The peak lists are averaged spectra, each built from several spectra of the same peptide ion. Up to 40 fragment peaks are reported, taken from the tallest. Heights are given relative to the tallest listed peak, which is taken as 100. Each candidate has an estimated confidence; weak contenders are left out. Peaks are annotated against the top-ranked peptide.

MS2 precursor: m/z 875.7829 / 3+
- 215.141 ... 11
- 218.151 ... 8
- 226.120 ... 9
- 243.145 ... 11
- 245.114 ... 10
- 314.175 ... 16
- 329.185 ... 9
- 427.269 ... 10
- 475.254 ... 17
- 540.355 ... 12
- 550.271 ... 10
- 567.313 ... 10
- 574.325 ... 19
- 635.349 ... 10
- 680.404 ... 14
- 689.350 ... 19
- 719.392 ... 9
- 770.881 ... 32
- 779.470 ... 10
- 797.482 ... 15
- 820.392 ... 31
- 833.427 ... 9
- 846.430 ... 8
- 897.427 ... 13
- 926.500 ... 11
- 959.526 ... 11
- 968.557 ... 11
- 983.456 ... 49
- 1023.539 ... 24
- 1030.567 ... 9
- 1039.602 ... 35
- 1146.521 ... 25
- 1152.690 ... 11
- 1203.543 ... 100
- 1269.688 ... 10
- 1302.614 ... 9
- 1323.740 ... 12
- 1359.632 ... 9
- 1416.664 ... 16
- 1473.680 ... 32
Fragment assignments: y2 (218.151), y4 (475.254), y5 (574.325), y6 (689.350), y7 (820.392), y8 (983.456), y9 (1146.521), y10 (1203.543), y11 (1302.614), y12 (1359.632), y13 (1416.664), y14 (1473.680), b3 (243.145), b5 (427.269), b6 (540.355), b12 (968.557), b13 (1039.602), b14 (1152.690), b17 (1323.740), y3-H2O (329.185), b3-NH3 (226.120)
Best candidate: GKGALIGTAAGAALGGGVGYYMDVQEAK
P(correct): 99%
Alternatives: none close
Molecular formula: C115H185N31O37S | Cleavages seen: 17 of 27 | Order not shown by the fragments: G1-G3, A4-L5, G7-A12, Q25-E26, A27-K28

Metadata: Sample species: Escherichia coli. Precursor fragmentation: HCD.